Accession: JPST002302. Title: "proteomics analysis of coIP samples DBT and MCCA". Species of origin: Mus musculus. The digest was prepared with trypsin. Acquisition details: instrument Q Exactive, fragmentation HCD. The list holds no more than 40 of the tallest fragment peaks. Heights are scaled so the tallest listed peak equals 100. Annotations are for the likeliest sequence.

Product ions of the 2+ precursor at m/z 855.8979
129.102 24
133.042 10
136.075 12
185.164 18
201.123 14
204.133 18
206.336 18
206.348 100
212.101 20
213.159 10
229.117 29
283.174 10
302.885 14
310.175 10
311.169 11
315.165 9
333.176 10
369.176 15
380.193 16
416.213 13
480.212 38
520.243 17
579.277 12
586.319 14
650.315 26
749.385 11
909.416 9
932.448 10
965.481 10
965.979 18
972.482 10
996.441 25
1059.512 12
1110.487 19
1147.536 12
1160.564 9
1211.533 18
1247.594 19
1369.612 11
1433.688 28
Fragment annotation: 204.133 (y(2) +GK) | 333.176 (y(3) +E) | 480.212 (y(4) +M(+15.99)) | 579.277 (y(5) +V) | 650.315 (y(6) +A) | 749.385 (y(7) +V) | 909.416 (y(8) +C(+57.02)) | 996.441 (y(9) +S) | 1110.487 (y(10) +N) | 1211.533 (y(11) +T) | 1369.612 (y(13) +GT) | 229.117 (b(2) +ID) | 129.102 (y(1)-H2O) | 315.165 (y(3)-H2O) | 416.213 (y(4)-CH4SO) | 586.319 (y(6)-CH4SO) | 932.448 (y(9)-CH4SO) | 1147.536 (y(11)-CH4SO) | 201.123 (a(2)) | 133.042 (imm(C(cam)))
Peptide call: IDLGTTNSC(+57.02)VAVM(+15.99)EGK
Confidence: 99%
Mods: carbamidomethylation on C9 and oxidation on M13
Formula: C69H119N19O27S2
Calculated mass: 1709.7964 Da
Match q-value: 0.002
Source protein: Stress-70 protein, mitochondrial (Hspa9, P38647)
Species: Mus musculus
Neutral mass: 1709.781 Da
Peptide ends: one end was not made by the enzyme